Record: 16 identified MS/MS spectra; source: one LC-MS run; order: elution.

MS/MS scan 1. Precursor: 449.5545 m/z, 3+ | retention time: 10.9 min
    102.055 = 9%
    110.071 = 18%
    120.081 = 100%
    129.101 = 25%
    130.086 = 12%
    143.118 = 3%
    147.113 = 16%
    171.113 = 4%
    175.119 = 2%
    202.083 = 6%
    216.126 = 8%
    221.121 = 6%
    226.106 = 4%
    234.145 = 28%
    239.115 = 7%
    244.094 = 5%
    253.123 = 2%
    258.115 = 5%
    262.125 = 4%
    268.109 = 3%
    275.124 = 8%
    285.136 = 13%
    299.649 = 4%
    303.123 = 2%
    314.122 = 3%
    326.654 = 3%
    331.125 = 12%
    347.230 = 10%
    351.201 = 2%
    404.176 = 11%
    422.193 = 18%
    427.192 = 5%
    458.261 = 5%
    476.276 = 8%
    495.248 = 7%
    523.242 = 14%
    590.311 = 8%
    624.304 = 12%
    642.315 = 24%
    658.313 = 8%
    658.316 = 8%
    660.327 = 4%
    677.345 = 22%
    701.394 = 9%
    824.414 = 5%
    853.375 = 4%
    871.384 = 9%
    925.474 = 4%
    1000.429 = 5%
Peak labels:
  102.06 immonium E
  110.07 immonium H
  120.08 immonium F
  129.10 y1-H2O
  130.09 y1-NH3
  147.11 y1
  202.08 internal SN
  234.15 y2
  239.12 internal HT
  244.09 internal NE
  253.12 b4-H2O++
  262.13 b4++
  275.12 internal HH
  285.14 b2
  326.65 b5-H2O++
  331.13 internal SNE
  347.23 y3
  422.19 b3
  427.19 b7-H2O++
  458.26 y4-H2O
  476.28 y4
  495.25 a4
  523.24 b4
  590.31 y5
  660.33 y6-NH3
  677.35 y6
  824.41 y7
  853.38 b7-H2O
  871.38 b7
  925.47 y8
  1000.43 b8
Interpretation: FHHTFSNEISK
Confidence: 0.99
Precursor error: +0.1 ppm; Order not shown by the fragments: F1-H2

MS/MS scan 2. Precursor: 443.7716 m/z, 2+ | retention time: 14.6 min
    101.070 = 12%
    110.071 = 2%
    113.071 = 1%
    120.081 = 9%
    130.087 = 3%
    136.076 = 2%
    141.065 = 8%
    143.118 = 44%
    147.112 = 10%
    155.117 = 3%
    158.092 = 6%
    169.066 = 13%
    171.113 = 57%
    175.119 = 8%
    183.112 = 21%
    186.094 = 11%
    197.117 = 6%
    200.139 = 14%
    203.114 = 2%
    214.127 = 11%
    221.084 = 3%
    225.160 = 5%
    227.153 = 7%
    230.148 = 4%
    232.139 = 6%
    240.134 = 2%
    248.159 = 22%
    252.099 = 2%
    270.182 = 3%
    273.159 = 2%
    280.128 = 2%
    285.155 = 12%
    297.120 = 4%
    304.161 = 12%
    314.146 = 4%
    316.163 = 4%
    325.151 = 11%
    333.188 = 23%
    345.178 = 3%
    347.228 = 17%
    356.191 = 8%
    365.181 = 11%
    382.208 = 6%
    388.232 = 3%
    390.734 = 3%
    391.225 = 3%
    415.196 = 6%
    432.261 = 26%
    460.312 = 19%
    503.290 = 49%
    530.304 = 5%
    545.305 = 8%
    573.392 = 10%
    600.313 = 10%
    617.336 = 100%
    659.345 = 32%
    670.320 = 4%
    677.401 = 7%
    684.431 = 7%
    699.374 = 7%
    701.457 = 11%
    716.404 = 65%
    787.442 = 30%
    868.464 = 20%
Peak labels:
  101.07 immonium Q
  130.09 y1-NH3
  147.11 y1
  158.09 a2
  230.15 y2-H2O
  248.16 y2
  297.12 b3-NH3
  314.15 b3
  347.23 y3
  460.31 y4
  573.39 y5
  684.43 y6-NH3
  701.46 y6
Interpretation: ANQIIVTK
Confidence: 0.90
Precursor error: +0.3 ppm; Order not shown by the fragments: A1-N2
Probably mixed in: VAVNAVTGR, charge 2, m/z 443.76; its peaks: b2 171.11, y1 175.12, y2 232.14, b3 270.18, y3 333.19, y5 503.29, y6 617.34, y7 716.40, y8 787.44

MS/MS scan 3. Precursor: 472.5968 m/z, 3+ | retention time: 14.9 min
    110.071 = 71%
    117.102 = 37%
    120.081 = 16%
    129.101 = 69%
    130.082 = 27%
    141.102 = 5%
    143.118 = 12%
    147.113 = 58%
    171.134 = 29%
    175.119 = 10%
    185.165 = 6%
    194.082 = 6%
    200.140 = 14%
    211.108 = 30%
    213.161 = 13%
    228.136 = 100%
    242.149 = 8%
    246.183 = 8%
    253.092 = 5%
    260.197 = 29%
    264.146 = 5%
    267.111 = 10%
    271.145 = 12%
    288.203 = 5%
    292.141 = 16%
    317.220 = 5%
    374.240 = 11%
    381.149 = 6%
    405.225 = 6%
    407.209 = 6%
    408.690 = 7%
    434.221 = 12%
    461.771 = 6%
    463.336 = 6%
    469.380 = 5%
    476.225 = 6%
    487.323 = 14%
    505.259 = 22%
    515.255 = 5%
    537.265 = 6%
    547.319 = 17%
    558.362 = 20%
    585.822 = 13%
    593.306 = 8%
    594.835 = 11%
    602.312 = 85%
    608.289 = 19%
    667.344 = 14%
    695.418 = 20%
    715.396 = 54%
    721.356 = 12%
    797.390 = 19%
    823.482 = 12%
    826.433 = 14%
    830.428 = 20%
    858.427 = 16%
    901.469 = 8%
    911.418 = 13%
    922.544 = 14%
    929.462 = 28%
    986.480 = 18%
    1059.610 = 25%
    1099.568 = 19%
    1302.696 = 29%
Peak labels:
  110.07 immonium H
  129.10 y1-H2O
  147.11 y1
  200.14 a2
  211.11 b2-NH3
  228.14 b2
  242.15 internal ALG
  246.18 y2
  267.11 internal EH
  317.22 y3
  374.24 y4
  461.77 y9++
  476.23 b4-H2O
  487.32 y5
  558.36 y6
  585.82 y11-H2O++
  593.31 b5
  594.84 y11++
  695.42 y7
  721.36 b6
  823.48 y8
  830.43 a7
  858.43 b7
  901.47 a8
  922.54 y9
  929.46 b8
  1059.61 y10
  1099.57 b10
  1302.70 y12
Interpretation: LNEHVQHALGAVK
Confidence: 0.99
Precursor error: +0.3 ppm; Order not shown by the fragments: none

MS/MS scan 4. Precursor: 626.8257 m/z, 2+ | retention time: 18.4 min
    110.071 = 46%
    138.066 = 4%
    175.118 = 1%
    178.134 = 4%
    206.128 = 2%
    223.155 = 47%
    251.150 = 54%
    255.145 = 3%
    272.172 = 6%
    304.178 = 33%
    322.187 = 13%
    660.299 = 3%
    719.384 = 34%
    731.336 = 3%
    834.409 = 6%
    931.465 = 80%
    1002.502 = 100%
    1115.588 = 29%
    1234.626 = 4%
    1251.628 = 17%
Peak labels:
  110.07 immonium H
  175.12 y1
  223.16 a2
  251.15 b2
  255.15 y2-NH3
  272.17 y2
  304.18 b3-H2O
  322.19 b3
  660.30 internal PDGQYV
  719.38 y6
  834.41 y7
  931.47 y8
  1002.50 y9
  1115.59 y10
Interpretation: HLAPDGQYVPR
Confidence: 0.99
Precursor error: +0.7 ppm; Order not shown by the fragments: G6-V9

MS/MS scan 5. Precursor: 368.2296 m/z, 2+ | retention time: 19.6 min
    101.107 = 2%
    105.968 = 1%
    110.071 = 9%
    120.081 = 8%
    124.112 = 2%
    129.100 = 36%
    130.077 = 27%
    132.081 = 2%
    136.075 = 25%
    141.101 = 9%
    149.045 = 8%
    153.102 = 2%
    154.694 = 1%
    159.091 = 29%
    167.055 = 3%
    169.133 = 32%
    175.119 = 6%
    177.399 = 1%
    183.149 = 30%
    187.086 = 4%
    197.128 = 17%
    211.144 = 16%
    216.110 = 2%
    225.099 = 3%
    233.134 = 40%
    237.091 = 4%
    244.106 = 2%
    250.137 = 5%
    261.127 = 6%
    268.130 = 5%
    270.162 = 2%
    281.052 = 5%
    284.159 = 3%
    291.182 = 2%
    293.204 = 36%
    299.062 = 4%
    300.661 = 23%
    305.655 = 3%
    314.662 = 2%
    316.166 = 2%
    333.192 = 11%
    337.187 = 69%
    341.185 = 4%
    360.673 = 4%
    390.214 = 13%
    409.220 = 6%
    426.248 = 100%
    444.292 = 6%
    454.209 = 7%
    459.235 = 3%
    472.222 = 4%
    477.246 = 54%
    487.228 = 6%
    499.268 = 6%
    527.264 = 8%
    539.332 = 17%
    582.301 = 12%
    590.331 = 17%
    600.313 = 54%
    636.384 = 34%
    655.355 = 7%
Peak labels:
  169.13 a2
  175.12 y1
  197.13 b2
  409.22 y4-NH3
  426.25 y4
  539.33 y5
  636.38 y6
Interpretation: VPLPGPR
Confidence: 0.98
Precursor error: +1.0 ppm; Order not shown by the fragments: P4-P6

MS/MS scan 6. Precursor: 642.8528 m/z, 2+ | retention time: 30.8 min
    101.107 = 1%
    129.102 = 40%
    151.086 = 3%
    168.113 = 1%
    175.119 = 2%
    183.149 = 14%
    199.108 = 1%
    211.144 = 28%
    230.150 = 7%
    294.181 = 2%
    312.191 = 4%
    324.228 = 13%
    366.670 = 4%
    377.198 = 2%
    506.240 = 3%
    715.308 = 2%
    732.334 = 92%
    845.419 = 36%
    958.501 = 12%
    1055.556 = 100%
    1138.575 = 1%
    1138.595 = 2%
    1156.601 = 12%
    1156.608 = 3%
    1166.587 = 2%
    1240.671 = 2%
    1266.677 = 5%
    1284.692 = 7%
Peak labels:
  101.11 a1
  175.12 y1
  183.15 internal PL-CO
  199.11 internal TP
  211.14 internal PL
  230.15 b2
  294.18 internal TPL-H2O
  312.19 internal TPL
  324.23 internal PLL
  366.67 y6++
  377.20 y3
  506.24 y4
  715.31 y6-NH3
  732.33 y6
  845.42 y7
  958.50 y8
  1055.56 y9
  1138.60 y10-H2O
  1156.60 y10
  1284.69 precursor
Interpretation: KTPLLPEEAMR
Confidence: 0.99
Precursor error: +0.2 ppm; Order not shown by the fragments: P6-E7, A9-M10

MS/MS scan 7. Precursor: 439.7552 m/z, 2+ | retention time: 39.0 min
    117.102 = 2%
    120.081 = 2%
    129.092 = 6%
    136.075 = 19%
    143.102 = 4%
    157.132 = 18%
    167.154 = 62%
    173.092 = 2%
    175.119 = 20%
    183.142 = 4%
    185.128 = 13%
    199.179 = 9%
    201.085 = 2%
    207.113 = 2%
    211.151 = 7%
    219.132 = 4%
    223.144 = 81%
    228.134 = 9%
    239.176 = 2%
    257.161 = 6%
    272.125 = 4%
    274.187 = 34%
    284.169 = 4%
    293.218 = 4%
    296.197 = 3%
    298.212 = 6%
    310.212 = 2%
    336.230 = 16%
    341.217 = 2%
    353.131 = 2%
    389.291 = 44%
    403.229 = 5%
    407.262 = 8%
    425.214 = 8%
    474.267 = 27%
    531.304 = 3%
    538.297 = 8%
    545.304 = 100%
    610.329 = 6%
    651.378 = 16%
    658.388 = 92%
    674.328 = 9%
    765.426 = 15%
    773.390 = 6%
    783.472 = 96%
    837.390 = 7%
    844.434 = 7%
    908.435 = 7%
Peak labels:
  136.08 immonium Y
  175.12 y1
  228.13 b2
  341.22 b3
  425.21 y3
  538.30 y4
  651.38 y5
  765.43 y6
Interpretation: INLLYSR
Confidence: 0.90
Precursor error: -7.2 ppm; Order not shown by the fragments: Y5-S6

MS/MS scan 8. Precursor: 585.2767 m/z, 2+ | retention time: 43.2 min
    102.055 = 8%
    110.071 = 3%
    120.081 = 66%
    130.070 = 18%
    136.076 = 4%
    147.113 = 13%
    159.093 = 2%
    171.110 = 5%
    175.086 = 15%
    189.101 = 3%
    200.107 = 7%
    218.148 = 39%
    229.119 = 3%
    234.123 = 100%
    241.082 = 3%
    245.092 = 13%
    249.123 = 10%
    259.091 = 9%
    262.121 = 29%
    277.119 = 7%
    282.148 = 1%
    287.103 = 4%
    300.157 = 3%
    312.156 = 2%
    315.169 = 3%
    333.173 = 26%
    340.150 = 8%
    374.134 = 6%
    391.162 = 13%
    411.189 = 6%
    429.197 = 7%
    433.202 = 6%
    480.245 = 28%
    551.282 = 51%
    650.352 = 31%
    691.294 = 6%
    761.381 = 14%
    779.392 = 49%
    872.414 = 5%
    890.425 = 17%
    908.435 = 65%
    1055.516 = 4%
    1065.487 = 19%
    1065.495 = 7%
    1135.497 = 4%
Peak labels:
  102.06 immonium E
  120.08 immonium F
  147.11 y1
  218.15 y2
  229.12 internal EV
  234.12 a2
  241.08 internal EE-H2O
  245.09 b2-NH3
  249.12 internal FE-CO
  259.09 internal EE
  262.12 b2
  277.12 internal FE
  300.16 internal EVA
  315.17 y3-H2O
  333.17 y3
  374.13 b3-NH3
  391.16 b3
  429.20 internal EEVA
  480.25 y4
  551.28 y5
  650.35 y6
  761.38 y7-H2O
  779.39 y7
  890.43 y8-H2O
  908.44 y8
Interpretation: NFEEVAFDAK
Confidence: 0.99
Precursor error: -1.0 ppm; Order not shown by the fragments: N1-F2

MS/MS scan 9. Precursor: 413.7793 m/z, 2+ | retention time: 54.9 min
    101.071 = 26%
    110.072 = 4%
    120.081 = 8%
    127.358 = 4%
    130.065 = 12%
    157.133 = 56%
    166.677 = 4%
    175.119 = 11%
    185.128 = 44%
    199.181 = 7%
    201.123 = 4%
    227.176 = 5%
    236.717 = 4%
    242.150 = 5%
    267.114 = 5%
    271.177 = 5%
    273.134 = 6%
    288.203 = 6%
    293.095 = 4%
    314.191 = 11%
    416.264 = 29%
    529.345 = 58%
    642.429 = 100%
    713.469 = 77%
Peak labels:
  101.07 immonium Q
  157.13 a2
  175.12 y1
  185.13 b2
  199.18 internal LL-CO
  227.18 internal LL
  242.15 internal LQ
  271.18 y2-NH3
  288.20 y2
  416.26 y3
  529.35 y4
  642.43 y5
  713.47 y6
Interpretation: LALLQLR
Confidence: 0.99
Precursor error: +0.5 ppm; Order not shown by the fragments: none

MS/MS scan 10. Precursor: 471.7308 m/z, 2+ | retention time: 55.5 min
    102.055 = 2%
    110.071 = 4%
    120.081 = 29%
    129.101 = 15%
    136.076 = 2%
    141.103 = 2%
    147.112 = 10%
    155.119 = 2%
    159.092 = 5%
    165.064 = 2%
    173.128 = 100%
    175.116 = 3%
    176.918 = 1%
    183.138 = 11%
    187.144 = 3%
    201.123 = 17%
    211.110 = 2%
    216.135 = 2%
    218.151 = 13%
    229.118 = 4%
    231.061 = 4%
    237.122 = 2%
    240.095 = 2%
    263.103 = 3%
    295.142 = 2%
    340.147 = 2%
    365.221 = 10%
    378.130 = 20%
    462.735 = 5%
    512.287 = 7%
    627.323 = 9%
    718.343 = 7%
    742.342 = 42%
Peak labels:
  120.08 immonium F
  129.10 y1-H2O
  147.11 y1
  173.13 a2
  201.12 b2
  218.15 y2
  229.12 internal LD
  231.06 internal DD
  263.10 internal DF
  295.14 internal FF
  365.22 y3
  378.13 internal DDF
  462.74 precursor-H2O++
  512.29 y4
  627.32 y5
  742.34 y6
Interpretation: SLDDFFAK
Confidence: 0.99
Precursor error: -2.5 ppm; Order not shown by the fragments: S1-L2

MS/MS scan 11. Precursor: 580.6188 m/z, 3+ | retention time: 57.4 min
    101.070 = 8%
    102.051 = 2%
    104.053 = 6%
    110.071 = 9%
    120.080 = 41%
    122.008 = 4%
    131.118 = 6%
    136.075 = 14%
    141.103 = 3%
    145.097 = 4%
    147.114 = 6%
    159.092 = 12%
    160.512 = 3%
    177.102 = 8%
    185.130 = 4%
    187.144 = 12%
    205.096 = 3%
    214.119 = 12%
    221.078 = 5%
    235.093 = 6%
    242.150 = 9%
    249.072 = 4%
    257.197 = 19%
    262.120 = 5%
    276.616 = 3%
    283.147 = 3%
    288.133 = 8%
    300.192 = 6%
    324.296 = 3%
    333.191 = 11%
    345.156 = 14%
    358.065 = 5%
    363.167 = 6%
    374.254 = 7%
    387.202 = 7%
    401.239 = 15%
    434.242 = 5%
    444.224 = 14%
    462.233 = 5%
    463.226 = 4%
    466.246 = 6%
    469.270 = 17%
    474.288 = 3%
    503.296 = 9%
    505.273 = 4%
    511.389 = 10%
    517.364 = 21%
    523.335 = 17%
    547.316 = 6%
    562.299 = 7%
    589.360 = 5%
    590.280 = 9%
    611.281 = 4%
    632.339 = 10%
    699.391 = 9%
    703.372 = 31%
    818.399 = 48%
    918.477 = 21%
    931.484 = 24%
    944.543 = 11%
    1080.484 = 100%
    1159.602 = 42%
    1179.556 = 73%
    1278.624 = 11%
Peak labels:
  120.08 immonium F
  177.10 internal GF-CO
  205.10 internal GF
  214.12 b3
  221.08 internal VC[Methylthio]-CO
  249.07 internal VC[Methylthio]
  262.12 internal GGF
  300.19 internal TVV
  363.17 internal GGFT
  374.25 y3
  434.24 a5
  444.22 b5-H2O
  462.23 b5
  466.25 y8++
  503.30 y4
  590.28 y10++
  632.34 y5
  703.37 y6
  818.40 y7
  931.48 y8
  1080.48 y9
  1179.56 y10
  1278.62 y11
Interpretation: VGGFTVVC[Methylthio]IDAEEAKR
Confidence: 0.99
Precursor error: -2.1 ppm; Order not shown by the fragments: V1-G3, F4-T5, A14-R16

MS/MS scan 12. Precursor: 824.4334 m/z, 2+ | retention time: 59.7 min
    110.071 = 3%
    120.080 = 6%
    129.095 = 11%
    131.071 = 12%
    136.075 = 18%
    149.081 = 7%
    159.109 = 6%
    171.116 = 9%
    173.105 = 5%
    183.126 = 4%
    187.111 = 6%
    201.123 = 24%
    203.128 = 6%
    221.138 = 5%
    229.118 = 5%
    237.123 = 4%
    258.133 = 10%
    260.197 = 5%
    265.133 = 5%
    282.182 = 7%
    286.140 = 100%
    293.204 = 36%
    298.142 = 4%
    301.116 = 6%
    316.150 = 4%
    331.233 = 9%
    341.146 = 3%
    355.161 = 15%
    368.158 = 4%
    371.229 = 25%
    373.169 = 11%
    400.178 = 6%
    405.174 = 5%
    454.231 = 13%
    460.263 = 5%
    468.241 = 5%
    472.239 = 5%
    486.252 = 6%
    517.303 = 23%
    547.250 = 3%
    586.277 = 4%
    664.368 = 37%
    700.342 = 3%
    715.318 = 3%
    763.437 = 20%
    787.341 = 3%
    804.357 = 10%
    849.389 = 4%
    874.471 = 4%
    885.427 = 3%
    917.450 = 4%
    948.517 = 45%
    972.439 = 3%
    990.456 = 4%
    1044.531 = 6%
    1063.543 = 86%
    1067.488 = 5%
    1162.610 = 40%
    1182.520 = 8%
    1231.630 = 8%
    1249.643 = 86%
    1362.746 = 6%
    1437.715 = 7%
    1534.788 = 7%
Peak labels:
  120.08 immonium F
  171.12 b2
  201.12 internal IS
  229.12 internal DI
  260.20 y2
  286.14 b3
  298.14 internal DIS-H2O
  301.12 internal DGQ
  316.15 internal DIS
  331.23 y3
  405.17 internal FGEA
  468.24 b5-H2O
  486.25 b5
  517.30 y5
  664.37 y6
  700.34 b7
  763.44 y7
  874.47 y8-NH3
  885.43 b9
  948.52 y9
  1063.54 y10
  1162.61 y11
  1231.63 y12-H2O
  1249.64 y12
  1362.75 y13
  1534.79 y15
Interpretation: IGDISVDGQVFGEAIK
Confidence: 0.99
Precursor error: +0.4 ppm; Order not shown by the fragments: G8-Q9, G12-E13, I15-K16

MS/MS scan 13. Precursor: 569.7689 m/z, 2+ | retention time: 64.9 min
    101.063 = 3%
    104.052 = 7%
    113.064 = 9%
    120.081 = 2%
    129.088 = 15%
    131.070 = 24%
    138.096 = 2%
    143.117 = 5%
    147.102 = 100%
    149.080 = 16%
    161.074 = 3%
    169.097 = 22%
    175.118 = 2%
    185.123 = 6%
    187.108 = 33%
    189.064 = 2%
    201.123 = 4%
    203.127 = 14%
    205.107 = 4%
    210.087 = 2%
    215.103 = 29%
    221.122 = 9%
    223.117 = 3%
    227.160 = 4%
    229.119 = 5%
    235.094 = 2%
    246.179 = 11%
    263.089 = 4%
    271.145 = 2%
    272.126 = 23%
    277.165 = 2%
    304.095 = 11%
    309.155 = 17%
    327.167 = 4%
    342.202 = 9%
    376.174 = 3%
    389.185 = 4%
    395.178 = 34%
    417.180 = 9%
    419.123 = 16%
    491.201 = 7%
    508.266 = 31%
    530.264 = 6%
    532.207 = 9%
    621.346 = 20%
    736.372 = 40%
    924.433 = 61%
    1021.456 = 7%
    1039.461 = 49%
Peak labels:
  104.05 immonium M
  187.11 a2
  201.12 internal DI-CO
  215.10 b2
  229.12 internal DI
  235.09 internal LC[Methylthio]-CO
  246.18 y2
  263.09 internal LC[Methylthio]
  272.13 b3
  304.10 internal DGM
  342.20 internal DIL
  376.17 internal ILC[Methylthio]
  395.18 y3
  417.18 internal GMDI
  419.12 internal DGMD
  491.20 internal DILC[Methylthio]
  508.27 y4
  621.35 y5
  736.37 y6
  924.43 y8
  1021.46 y9-H2O
  1039.46 y9
Interpretation: VDGMDILC[Methylthio]VK
Confidence: 0.99
Precursor error: +0.0 ppm; Order not shown by the fragments: V9-K10

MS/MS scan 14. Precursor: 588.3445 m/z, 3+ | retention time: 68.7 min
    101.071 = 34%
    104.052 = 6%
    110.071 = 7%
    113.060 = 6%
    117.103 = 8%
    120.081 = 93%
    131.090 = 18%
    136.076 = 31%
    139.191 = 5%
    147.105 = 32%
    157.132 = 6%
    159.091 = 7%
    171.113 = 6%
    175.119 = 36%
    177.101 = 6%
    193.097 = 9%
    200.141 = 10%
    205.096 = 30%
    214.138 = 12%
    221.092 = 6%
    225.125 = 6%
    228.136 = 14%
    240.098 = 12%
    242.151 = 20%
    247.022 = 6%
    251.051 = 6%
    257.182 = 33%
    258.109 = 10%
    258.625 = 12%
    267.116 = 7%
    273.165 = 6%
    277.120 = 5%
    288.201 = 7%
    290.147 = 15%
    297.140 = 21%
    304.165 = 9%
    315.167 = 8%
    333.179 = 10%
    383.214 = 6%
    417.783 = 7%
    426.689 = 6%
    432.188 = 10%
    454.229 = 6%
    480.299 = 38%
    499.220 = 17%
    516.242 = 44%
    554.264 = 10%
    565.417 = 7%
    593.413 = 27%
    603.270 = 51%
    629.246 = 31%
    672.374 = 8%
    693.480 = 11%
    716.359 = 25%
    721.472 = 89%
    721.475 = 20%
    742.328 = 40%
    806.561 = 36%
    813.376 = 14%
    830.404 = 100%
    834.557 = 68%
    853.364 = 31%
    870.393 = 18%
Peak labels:
  101.07 immonium Q
  175.12 y1
  258.63 y4++
  290.15 y2
  315.17 internal NLS
  417.78 b7++
  499.22 y4-NH3
  516.24 y4
  565.42 a5
  593.41 b5
  603.27 y5
  693.48 a6
  716.36 y6
  721.47 b6
  806.56 a7
  813.38 y7-NH3
  830.40 y7
  834.56 b7
Interpretation: RPLILQLVNLSPEDR
Confidence: 0.99
Precursor error: +0.9 ppm; Order not shown by the fragments: R1-L5, P12-E13

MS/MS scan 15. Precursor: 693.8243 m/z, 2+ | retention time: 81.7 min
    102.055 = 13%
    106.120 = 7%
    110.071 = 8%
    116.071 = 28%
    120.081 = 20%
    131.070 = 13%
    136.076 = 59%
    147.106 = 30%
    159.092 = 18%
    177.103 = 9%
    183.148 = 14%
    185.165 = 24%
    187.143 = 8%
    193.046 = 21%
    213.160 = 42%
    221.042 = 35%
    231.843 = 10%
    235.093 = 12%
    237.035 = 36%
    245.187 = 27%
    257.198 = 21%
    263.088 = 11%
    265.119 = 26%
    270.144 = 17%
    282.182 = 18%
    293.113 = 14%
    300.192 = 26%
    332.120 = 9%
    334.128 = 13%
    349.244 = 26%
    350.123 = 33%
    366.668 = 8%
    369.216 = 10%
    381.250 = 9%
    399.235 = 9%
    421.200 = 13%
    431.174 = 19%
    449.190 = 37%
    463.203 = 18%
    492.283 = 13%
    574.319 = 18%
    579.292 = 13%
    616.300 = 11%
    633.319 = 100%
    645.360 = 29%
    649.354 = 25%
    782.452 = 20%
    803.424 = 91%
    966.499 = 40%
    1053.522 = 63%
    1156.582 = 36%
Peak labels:
  136.08 immonium Y
  193.05 a2
  221.04 b2
  334.13 b3
  350.12 internal C[Methylthio]LS
  616.30 y5-NH3
  633.32 y5
  803.42 y7
  966.50 y8
  1053.52 y9
Interpretation: AC[Methylthio]LSYGIPC[Methylthio]VLR
Confidence: 0.90
Precursor error: +0.9 ppm; Order not shown by the fragments: A1-C2, G6-I7, P8-R12

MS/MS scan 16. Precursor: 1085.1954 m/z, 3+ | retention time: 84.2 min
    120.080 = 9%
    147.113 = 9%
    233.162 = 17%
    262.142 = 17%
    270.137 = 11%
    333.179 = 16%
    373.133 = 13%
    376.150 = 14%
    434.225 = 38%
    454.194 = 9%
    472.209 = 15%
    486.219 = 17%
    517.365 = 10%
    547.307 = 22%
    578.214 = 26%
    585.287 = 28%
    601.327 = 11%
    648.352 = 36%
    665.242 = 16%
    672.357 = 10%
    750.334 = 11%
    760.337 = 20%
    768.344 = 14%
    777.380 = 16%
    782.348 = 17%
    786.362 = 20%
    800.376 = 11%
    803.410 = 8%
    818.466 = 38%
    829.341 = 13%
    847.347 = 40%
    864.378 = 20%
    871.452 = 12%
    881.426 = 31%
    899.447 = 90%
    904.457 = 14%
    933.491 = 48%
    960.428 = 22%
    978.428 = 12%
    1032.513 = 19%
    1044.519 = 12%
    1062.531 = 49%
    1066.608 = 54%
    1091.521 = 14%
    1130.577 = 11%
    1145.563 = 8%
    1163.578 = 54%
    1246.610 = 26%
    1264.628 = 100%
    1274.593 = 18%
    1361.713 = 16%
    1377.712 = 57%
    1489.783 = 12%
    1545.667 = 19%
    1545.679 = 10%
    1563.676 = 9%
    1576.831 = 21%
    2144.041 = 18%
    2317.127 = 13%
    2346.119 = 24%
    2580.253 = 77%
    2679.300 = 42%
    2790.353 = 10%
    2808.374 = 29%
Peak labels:
  120.08 immonium F
  233.16 a2
  672.36 y6
  803.41 y7
  904.46 y8
  1032.51 y9
  2144.04 y19
  2346.12 y21
  2580.25 y23
  2679.30 y24
  2790.35 y25-H2O
  2808.37 y25
Interpretation: LFGQEVSFSDIDRNSIENAVQTMTGPLER
Confidence: 0.90
Precursor error: -2.4 ppm; Order not shown by the fragments: L1-Q4, S7-F8, S9-D10, I11-V20, T24-R29

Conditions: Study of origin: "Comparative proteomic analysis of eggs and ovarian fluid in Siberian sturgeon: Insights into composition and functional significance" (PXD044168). Source organism: Acipenser baerii. Protease used: trypsin. MS instrument: Orbitrap Exploris 480.